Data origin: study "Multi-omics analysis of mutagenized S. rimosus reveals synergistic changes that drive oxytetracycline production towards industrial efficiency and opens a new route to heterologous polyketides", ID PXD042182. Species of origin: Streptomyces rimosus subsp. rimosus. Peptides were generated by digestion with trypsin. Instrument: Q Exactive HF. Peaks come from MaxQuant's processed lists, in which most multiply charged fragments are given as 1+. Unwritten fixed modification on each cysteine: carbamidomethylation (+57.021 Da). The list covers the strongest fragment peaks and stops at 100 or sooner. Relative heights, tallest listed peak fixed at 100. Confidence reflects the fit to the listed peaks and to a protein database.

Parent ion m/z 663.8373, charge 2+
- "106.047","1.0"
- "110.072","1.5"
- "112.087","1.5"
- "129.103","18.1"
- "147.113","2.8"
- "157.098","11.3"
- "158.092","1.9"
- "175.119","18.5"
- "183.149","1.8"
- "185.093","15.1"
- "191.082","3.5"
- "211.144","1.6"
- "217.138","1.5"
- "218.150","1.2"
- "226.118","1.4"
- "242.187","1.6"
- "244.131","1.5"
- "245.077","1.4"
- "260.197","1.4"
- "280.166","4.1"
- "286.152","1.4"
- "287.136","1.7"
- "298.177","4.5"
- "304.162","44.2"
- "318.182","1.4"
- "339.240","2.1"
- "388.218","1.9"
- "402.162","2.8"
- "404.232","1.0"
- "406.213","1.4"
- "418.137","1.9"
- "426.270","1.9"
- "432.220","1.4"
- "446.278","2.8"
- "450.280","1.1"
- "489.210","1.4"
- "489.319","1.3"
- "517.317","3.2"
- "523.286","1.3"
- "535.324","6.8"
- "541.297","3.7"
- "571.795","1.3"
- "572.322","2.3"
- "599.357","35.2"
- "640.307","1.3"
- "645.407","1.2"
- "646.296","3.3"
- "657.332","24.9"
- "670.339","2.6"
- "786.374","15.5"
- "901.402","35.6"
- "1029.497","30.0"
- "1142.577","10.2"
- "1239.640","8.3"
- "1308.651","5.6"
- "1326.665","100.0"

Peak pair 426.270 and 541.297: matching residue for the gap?
Observed 115.027, residue mass 115.027, matched to aspartate (D).

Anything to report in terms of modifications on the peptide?
None to report.

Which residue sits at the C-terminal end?
Arginine, symbol R.

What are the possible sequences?
SPLKDEPQQER
Confidence in the match: 0.99

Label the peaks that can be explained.
y1+ 175.12; y2+ 304.16; y3+ 432.22; y5+ 657.33; y6+ 786.37; y7+ 901.40; y8+ 1029.50; y9+ 1142.58; y9++ 571.80; y10+ 1239.64; b2+ 185.09; b3+ 298.18; b4+ 426.27; b5+ 541.30; b6+ 670.34; y1-NH3+ 158.09; y2-H2O+ 286.15; y2-NH3+ 287.14; y5-NH3+ 640.31; b3-H2O+ 280.17; b5-H2O+ 523.29; a2+ 157.10; parent+ 1326.67; int(PL-CO) 183.15; int(PL) 211.14; int(PQ) 226.12; int(LK) 242.19; int(KD) 244.13; int(DE) 245.08; int(PLK) 339.24; R-NH3 immonium 112.09

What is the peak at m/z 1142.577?
At m/z 1142.577 the ion is y9+, which denotes the last 9 residues (LKDEPQQER), charge 1+.

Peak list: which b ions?
b2, b3, b4, b5 and b6.

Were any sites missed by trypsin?
After K4; 1 in total.

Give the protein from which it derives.
DUF3558 domain-containing protein (SRIMR7_08550, A0ABY3YWI3), residues 176 to 186.